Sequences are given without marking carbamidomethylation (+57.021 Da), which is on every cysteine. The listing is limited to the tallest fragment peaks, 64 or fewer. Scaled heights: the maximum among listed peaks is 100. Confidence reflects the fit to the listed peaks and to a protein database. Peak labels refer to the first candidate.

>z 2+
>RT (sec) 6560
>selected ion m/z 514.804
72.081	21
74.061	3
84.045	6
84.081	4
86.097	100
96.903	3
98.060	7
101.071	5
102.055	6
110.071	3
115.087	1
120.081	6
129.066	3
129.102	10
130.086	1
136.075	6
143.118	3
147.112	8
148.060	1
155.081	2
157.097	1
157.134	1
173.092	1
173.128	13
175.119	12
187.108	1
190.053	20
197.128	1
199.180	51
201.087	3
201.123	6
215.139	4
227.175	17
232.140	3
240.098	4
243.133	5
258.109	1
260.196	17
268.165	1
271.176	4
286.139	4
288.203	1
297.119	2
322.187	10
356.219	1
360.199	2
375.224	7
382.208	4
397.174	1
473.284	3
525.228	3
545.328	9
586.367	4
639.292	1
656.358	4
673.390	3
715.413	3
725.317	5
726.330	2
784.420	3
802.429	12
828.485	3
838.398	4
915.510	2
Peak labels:
86.097  immonium L/I
199.180  a2
260.196  y2
227.175  b2
802.429  y7
129.102  y1-H2O
545.328  y5
147.112  y1
375.224  y3
102.055  immonium E
84.045  immonium E-H2O
101.071  immonium Q
243.133  internal LE
656.358  y6-NH3
215.139  internal LE-CO
84.081  immonium K-NH3
286.139  internal GID
240.098  internal EQ-H2O
673.390  y6
784.420  y7-H2O
915.510  y8
258.109  internal EQ
356.219  b3
130.086  y1-NH3
Potential peptides:
#1 LLEQGIDLK | 99%
Formula: C46H81N11O15; Calculated mass: 1027.5914 Da; Measured neutral mass: 1027.593 Da

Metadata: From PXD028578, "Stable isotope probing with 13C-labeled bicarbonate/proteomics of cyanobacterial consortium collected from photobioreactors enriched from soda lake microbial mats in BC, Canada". Proteins were cut into peptides with trypsin. The mass spectrometer used was Q Exactive, with HCD as the fragmentation method.